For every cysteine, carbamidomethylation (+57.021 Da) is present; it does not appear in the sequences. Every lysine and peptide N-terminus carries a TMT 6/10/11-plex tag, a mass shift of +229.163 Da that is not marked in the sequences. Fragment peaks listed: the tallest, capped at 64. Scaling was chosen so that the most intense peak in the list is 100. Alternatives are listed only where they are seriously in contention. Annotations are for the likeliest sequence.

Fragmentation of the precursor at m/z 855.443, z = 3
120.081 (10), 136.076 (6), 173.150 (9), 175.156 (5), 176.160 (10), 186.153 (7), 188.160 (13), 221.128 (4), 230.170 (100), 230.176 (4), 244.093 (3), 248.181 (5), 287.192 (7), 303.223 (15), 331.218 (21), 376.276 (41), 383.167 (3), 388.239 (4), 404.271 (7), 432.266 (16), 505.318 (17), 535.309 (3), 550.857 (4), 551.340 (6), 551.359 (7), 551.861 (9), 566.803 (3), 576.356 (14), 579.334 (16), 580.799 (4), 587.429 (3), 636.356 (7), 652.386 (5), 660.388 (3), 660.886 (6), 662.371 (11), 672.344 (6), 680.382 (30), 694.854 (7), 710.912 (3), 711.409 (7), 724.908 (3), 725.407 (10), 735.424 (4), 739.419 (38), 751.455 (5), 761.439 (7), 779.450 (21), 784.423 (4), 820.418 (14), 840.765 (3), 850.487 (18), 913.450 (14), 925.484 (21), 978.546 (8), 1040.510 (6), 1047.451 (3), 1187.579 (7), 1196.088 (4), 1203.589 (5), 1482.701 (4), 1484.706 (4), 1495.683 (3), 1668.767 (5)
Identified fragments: 120.081: immonium F | 136.076: immonium Y | 230.170: tag ion | 244.093: NE internal | 303.223: a1+ | 331.218: b1+ | 376.276: y1+ | 404.271: a2+ | 432.266: b2+ | 505.318: y2+ | 551.340: a3+ | 576.356: y3+ | 579.334: b3+ | 652.386: a4+ | 662.371: b4-H2O+ | 672.344: y9++ | 680.382: b4+ | 739.419: y4+ | 751.455: a5+ | 761.439: b5-H2O+ | 779.450: b5+ | 820.418: b12++ | 850.487: b6+ | 913.450: b14++ | 925.484: y6+ | 978.546: b7+ | 1040.510: y7+ | 1187.579: y8+
Likeliest peptide: TTFTVAQNERFDADYAEK [99%]
PTMs: only the fixed ones; Matched intensity: 72%; Cleavages seen: 15 of 17; Observed mass: 2563.307 Da; Residues whose order the peaks leave open: N8-E9, A13-D14

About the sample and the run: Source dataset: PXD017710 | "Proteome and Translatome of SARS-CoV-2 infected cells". organism=Homo sapiens. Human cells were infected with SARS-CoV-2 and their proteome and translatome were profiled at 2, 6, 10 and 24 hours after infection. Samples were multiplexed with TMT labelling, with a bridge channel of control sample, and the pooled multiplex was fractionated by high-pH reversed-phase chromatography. Sample details: run type: fraction series; material: cells; fraction: 4. Digestion enzyme: trypsin. The peptide ions were fragmented by HCD; the mass spectrometer was Q Exactive HF.